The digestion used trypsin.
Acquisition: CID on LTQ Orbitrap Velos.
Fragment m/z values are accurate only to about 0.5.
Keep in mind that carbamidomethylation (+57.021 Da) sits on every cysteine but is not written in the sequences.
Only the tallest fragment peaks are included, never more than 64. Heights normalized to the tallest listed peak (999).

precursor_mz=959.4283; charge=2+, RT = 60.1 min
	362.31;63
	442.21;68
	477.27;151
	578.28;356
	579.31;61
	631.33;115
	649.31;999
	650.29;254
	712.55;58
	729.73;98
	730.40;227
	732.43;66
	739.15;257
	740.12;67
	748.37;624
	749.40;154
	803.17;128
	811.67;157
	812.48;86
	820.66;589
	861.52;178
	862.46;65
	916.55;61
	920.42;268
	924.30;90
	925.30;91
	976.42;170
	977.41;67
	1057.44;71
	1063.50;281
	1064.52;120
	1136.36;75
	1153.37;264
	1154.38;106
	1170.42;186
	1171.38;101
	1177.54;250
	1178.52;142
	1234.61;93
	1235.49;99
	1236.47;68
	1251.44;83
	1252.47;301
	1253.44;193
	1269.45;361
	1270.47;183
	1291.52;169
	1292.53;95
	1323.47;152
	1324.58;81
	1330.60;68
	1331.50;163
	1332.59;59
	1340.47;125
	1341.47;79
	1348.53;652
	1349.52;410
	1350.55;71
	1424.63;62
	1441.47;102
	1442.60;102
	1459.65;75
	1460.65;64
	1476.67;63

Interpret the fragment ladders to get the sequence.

Given a precursor m/z of 959.4283 and a charge of 2+, the neutral mass equals 1916.842 Da.

Reading the y ions from the C-terminus, with water plus a proton (19.018) as the start:
y(n) 362.31: +343.29 = an unresolved gap
y(n) 477.27: +114.96 = D
y(n) 578.28: +101.01 = T
y(n) 649.31: +71.03 = A
y(n) 748.37: +99.06 = V
y(n) 861.52: +113.15 = L/I
y(n) 976.42: +114.90 = D
y(n) 1063.50: +87.08 = S
y(n) 1177.54: +114.04 = N
y(n) 1291.52: +113.98 = N
y(n) 1348.53: +57.01 = G
y(n) 1476.67: +128.14 = K/Q
The whole peptide (MH+) lies 441.18 above the last y ion, matching an unresolved gap

b series read N-terminus first; origin at a proton (1.007):
b(n) 442.21: +441.20 = an unresolved gap
b(n) 1057.44: +615.23 = an unresolved gap
b(n) 1170.42: +112.98 = L/I
b(n) 1269.45: +99.03 = V
b(n) 1340.47: +71.02 = A
b(n) 1441.47: +101.00 = T

Putting the steps together: {441.20}(K/Q)GNNSDLVATD{343.29}. This is not a full sequence. I and L are not distinguished.

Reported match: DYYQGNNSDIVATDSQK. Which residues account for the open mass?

441.20: DYY, 441.154 by calculation
343.29: SQK, 343.186 by calculation
Calculated mass 1916.839 Da; observed 1916.842 Da.

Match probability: 99%
What each peak is: y3 +SQK 362.31; y4 +D 477.27; y5 +T 578.28; y6 +A 649.31; y7 +V 748.37; y8 +I 861.52; y9 +D 976.42; y10 +S 1063.50; y11 +N 1177.54; y12 +N 1291.52; y13 +G 1348.53; y14 +Q 1476.67; y15^2 +Y 820.66; b3 +DYY 442.21; b9 1057.44; b10 +I 1170.42; b11 +V 1269.45; b12 +A 1340.47; b13 +T 1441.47; y6-H2O 631.33; y13-H2O 1330.60; y13-NH3 1331.50; y14-NH3 1459.65; b8-H2O 924.30; b8-NH3 925.30; b10-NH3 1153.37; b11-H2O 1251.44; b11-NH3 1252.47; b12-NH3 1323.47; b13-NH3 1424.63; y5+i 579.31; y6+i 650.29; y7+i 749.40; y8+i 862.46; y9+i 977.41; y10+i 1064.52; b10-NH3+i 1154.38; b10+i 1171.38; y11+i 1178.52; b11-NH3+i 1253.44; b11+i 1270.47; y12+i 1292.53; b12-NH3+i 1324.58; y13-NH3+i 1332.59; b12+i 1341.47; y13+i 1349.52; b13+i 1442.60; y14-NH3+i 1460.65